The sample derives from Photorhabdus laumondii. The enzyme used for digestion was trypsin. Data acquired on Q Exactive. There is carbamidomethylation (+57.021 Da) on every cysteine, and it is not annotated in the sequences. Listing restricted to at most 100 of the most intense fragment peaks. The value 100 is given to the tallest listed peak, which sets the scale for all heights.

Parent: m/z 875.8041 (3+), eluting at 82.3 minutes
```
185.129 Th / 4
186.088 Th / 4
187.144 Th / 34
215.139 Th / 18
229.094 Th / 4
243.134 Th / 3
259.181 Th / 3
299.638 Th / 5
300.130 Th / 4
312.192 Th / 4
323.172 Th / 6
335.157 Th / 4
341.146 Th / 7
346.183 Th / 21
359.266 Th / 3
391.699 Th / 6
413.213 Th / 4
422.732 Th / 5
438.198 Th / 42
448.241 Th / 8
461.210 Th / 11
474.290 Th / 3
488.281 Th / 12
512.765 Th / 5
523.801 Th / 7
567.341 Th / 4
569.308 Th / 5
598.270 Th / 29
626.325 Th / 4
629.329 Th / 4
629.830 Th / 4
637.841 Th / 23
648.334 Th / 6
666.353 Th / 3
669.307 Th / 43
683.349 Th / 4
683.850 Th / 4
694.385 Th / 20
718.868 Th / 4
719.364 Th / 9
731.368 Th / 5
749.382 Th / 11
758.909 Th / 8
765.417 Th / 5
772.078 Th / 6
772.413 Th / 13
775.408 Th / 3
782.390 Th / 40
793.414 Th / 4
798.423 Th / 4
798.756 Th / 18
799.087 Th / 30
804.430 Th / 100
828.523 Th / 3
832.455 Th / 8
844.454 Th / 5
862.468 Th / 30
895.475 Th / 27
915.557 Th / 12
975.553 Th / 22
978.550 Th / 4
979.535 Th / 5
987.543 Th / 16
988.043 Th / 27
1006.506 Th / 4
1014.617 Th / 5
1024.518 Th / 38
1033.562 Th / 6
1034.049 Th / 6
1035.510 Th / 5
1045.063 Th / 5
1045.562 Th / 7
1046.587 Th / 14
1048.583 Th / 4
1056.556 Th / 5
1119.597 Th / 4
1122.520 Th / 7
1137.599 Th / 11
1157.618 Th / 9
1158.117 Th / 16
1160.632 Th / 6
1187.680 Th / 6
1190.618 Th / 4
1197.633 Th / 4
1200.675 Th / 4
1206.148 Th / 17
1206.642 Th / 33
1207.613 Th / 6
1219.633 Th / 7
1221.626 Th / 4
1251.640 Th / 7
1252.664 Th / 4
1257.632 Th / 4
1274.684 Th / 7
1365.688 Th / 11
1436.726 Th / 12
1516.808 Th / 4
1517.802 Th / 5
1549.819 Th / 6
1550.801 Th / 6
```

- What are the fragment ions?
  804.430 = y22^3; 669.307 = y6; 438.198 = internal PPQD; 782.390 = y7; 1024.518 = y9; 187.144 = a2; 1206.642 = y22^2 iso1; 862.468 = b8; 598.270 = y5; 988.043 = y18^2 iso1; 895.475 = y8; 346.183 = y3; 215.139 = b2; 1206.148 = y22^2; 987.543 = y18^2; 1158.117 = y21^2 iso1; 772.413 = y21^3 iso1; 1436.726 = y13; 1137.599 = y10; 749.382 = b7; 1365.688 = y12; 461.210 = y4; 1157.618 = y21^2; 448.241 = y8^2; 341.146 = internal PQD; 1045.562 = y19^2 iso1; 1251.640 = y11; 1549.819 = y14; 1550.801 = y14 iso1; 648.334 = internal PPQDPL; 391.699 = y7^2; 323.172 = internal PPQ; 772.078 = y21^3; 299.638 = y5^2; 569.308 = y10^2; 1045.063 = y19^2; 844.454 = b8-18; 731.368 = b7-18; 512.765 = y9^2; 185.129 = internal IA; 335.157 = y6^2; 1252.664 = y11 iso1; 312.192 = b3; 1006.506 = y9-18; 1119.597 = y10-18; 683.850 = y12^2 iso1; 186.088 = internal AN; 300.130 = internal ANN; 413.213 = internal IANN; 626.325 = y11^2; 1197.633 = y22-17^2; 718.868 = y13^2; 683.349 = y12^2; 229.094 = internal NN; 775.408 = y14^2; 243.134 = internal LE

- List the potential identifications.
  TLPPQDPLTIIANNLEILAHDGNR
Confidence: 98%